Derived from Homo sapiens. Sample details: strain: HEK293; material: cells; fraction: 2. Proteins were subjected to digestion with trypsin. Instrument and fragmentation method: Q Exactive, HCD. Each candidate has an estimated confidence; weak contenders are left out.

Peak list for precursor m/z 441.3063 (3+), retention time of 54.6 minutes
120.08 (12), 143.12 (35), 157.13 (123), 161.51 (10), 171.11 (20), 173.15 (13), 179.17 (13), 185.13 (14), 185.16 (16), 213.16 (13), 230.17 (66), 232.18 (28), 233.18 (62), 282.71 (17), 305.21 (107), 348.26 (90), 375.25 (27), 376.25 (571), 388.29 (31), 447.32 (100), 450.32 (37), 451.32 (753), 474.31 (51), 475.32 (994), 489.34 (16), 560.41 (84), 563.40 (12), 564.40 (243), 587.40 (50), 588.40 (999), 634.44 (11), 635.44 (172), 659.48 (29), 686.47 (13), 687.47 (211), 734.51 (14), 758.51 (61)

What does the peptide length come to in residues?
Length: 7 residues.

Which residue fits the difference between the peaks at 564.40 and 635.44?
The distance between the peaks is 71.04, which fits the residue mass of alanine (A), 71.04.

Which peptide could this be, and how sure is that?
{"[+304.2071]-AVLVALK[+304.2071]": "98%"}

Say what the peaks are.
143.12,internal-VA-28
157.13,internal-AL-28
171.11,internal-VA
185.13,internal-AL
185.16,internal-VL-28
213.16,internal-VL
282.71,y2^2+
305.21,whole tag
348.26,a1
376.25,b1
447.32,a2
451.32,y1
475.32,b2
560.41,a3
564.40,y2
588.40,b3
635.44,y3
659.48,a4
687.47,b4
734.51,y4
758.51,b5

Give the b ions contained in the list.
b1, b2, b3, b4 and b5.

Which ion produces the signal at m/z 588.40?
m/z 588.40 is labelled b3, which refers to the first 3 residues (AVL), charge 1+.